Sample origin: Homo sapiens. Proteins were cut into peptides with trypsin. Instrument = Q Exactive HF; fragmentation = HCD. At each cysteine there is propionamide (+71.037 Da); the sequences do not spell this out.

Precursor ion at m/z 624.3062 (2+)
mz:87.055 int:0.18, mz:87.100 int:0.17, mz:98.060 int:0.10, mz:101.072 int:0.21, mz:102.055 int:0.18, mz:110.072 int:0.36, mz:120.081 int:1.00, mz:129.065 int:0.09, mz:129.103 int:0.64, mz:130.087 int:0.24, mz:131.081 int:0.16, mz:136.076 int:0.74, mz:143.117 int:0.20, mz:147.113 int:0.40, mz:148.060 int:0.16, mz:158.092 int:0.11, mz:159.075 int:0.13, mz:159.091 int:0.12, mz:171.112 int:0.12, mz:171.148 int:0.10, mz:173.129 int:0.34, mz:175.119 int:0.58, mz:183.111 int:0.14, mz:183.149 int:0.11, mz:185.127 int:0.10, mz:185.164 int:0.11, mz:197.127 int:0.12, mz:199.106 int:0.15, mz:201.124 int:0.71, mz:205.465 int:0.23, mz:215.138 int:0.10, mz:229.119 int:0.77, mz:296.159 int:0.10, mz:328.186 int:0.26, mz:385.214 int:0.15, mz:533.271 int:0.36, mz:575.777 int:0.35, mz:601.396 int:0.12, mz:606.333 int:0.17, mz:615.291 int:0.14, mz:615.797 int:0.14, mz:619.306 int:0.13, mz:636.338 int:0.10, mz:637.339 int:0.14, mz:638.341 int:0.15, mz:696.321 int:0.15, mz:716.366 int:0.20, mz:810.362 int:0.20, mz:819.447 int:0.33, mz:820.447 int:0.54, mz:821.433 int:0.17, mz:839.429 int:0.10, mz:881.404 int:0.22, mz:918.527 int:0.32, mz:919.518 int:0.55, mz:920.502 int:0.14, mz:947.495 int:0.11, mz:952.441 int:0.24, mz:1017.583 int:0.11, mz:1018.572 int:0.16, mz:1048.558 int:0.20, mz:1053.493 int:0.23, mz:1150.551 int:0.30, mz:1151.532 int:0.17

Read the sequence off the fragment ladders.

Taking the precursor at m/z 624.3062 with its charge of 2+, we get a neutral mass of 1246.598 Da.

From a start of water plus a proton (19.018), the y ions read from the C-terminal end:
y1 175.119: +156.101 = R
y ion 533.271: +358.152 = a gap, not read here
y ion 696.321: +163.050 = Y
y ion 810.362: +114.041 = N
y ion 881.404: +71.042 = A
y ion 952.441: +71.037 = A
y ion 1053.493: +101.052 = T
y ion 1150.551: +97.058 = P
Remainder from the last y ion to MH+: 97.05 = P

Result: PPTAANY[358.152]R, incomplete where a mass is shown.

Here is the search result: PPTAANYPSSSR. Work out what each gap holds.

358.152 Da is PSSS, whose residues add up to 358.149.
Whole peptide: calculated 1246.594 Da, measured 1246.598.

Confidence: 0.99
Fragment annotation:
y1+: 175.119
y5+: 533.271
y6+: 696.321
y7+: 810.362
y8+: 881.404
y9+: 952.441
y10+: 1053.493
y11+: 1150.551
y11++: 575.777
b3+: 296.159
y1-NH3+: 158.092
parent-H2O++: 615.291
parent-NH3++: 615.797
imm. N: 87.055
imm. Y: 136.076